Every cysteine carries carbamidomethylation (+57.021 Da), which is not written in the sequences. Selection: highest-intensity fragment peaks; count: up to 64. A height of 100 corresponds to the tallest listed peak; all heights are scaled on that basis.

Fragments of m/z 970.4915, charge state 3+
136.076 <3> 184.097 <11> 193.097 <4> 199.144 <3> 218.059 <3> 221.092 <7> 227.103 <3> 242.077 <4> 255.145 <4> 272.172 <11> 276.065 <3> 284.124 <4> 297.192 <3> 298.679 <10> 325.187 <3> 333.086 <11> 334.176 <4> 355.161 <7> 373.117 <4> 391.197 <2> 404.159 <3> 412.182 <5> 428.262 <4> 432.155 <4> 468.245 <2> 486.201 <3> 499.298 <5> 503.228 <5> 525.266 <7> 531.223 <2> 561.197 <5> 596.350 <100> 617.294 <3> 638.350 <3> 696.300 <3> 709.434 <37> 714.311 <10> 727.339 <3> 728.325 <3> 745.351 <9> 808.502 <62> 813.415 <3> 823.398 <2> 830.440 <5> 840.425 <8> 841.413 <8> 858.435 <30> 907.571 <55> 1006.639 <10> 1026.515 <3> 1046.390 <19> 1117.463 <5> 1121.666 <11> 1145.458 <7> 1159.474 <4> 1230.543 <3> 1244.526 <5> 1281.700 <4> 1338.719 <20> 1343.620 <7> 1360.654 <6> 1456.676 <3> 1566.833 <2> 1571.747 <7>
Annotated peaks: 272.17 -> y2; 428.26 -> y4; 499.30 -> y5; 596.35 -> y6; 298.68 -> y6(2+); 709.43 -> y7; 808.50 -> y8; 907.57 -> y9; 1006.64 -> y10; 1121.67 -> y11; 1281.70 -> y12; 1338.72 -> y13; 1566.83 -> y14; 1026.52 -> y18(2+); 221.09 -> b2; 334.18 -> b3; 391.20 -> b4; 617.29 -> b6; 745.35 -> b7; 858.44 -> b8; 1230.54 -> b11; 1343.62 -> b12; 1571.75 -> b13; 255.15 -> y2-17; 727.34 -> b7-18; 728.33 -> b7-17; 840.43 -> b8-18; 841.41 -> b8-17; 193.10 -> a2; 830.44 -> a8; 199.14 -> internal-VV; 218.06 -> internal-GC; 227.10 -> internal-PE; 276.07 -> internal-DC; 284.12 -> internal-GPE; 325.19 -> internal-PAGV; 333.09 -> internal-GCD; 355.16 -> internal-PEQ; 373.12 -> internal-PDC; 412.18 -> internal-GPEQ; 432.16 -> internal-GCDV; 468.25 -> internal-PEQL; 486.20 -> internal-LPDC; 561.20 -> internal-K(succ)GCD; 714.31 -> internal-PDCLK(succ); 136.08 -> imm(Y)
Possible sequences:
1. GYLGPEQLPDCLK(succ)GCDVVVIPAGVPR | probable, 90%
Elemental formula: C128H205N33O40S2; Protein: Malate dehydrogenase, mitochondrial (MDH2, P40926); Residues: 79-104; Neutral mass: 2908.453 Da; Residues the ladder does not order: G1-Y2, P5-E6, P9-C11, G23-V24, P25-R26

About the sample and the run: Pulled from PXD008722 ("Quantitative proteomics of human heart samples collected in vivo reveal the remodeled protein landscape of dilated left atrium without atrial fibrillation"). The sample was prepared from Homo sapiens. Peptides were generated by digestion with trypsin. Fragmentation by HCD; spectra measured on Q Exactive.